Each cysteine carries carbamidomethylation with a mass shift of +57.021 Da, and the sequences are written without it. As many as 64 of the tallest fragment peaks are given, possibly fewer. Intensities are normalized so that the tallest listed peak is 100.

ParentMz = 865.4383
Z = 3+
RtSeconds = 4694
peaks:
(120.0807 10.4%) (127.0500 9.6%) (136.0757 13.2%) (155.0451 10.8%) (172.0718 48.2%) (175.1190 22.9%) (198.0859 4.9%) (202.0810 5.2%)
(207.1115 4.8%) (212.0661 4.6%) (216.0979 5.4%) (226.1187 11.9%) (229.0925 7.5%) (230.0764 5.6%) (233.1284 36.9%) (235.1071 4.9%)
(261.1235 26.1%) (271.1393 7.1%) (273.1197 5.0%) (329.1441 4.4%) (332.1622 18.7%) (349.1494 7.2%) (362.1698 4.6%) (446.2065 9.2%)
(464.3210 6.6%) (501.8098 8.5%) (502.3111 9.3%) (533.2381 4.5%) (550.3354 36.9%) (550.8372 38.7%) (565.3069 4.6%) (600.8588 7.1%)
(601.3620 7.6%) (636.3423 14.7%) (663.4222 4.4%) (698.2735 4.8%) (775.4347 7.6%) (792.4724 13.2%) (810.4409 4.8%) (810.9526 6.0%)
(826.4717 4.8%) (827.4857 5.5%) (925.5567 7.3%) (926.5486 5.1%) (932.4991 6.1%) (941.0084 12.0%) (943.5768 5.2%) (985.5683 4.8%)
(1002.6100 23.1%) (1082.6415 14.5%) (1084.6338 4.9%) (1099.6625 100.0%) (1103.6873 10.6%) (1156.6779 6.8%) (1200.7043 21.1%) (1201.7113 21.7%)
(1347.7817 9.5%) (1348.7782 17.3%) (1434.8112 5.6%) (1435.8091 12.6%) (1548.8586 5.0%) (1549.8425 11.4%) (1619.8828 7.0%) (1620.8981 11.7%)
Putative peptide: GNVDNNTPYANSFTPPIK(me2)AQYVR, high
Modified residues: dimethylation on K18; Molecular formula: C116H176N32O36; Monoisotopic mass: 2593.2925 Da; Bonds covered: 13 of 22; Protein match: EGF-like repeat and discoidin I-like domain-containing protein 3 (Edil3, O35474); Location: 273-295; Neutral mass: 2593.293 Da; Order not fixed by the main ion series: G1-N2, D4-Y9, P16-I17, Q20-V22
What each peak is: {"immonium F": 120.0807, "immonium Y": 136.0757, "b2-NH3": 155.0451, "b2": 172.0718, "y1": 175.1190, "int NT-H2O": 198.0859, "int NS": 202.0810, "int YA-CO": 207.1115, "int NT": 216.0979, "int NN": 229.0925, "int DN": 230.0764, "int PY-CO": 233.1284, "int YA": 235.1071, "int PY": 261.1235, "b3": 271.1393, "int ANS": 273.1197, "int NVD": 329.1441, "int PYA": 332.1622, "int YAN": 349.1494, "int TPY": 362.1698, "int PYAN": 446.2065, "int PPIK(me2)": 464.3210, "y8 2+": 501.8098, "y8 2+ M+1": 502.3111, "int PYANS": 533.2381, "y9 2+": 550.3354, "y9 2+ M+1": 550.8372, "y4": 565.3069, "y10 2+": 600.8588, "y10 2+ M+1": 601.3620, "y5": 636.3423, "int PPIK(me2)AQ": 663.4222, "b7-NH3": 698.2735, "y6-NH3": 775.4347, "y6": 792.4724, "y14 2+": 810.4409, "y8": 1002.6100, "y9-NH3": 1082.6415, "y9": 1099.6625, "y10": 1200.7043, "y10 M+1": 1201.7113, "y11": 1347.7817, "y12": 1434.8112, "y13": 1548.8586, "y14": 1619.8828, "y14 M+1": 1620.8981}

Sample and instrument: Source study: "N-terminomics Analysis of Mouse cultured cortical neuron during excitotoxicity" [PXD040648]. Source species: Mus musculus. Sample conditions: strain: C57BL/6; material: primary cortical neurons (embryonic, 7 days in vitro); medium: neurobasal medium with B27; extract: N-terminal peptide enrichment (TAILS); fraction: fraction 2. The digestion used trypsin. Spectra were acquired by HCD fragmentation; the instrument was LTQ Orbitrap.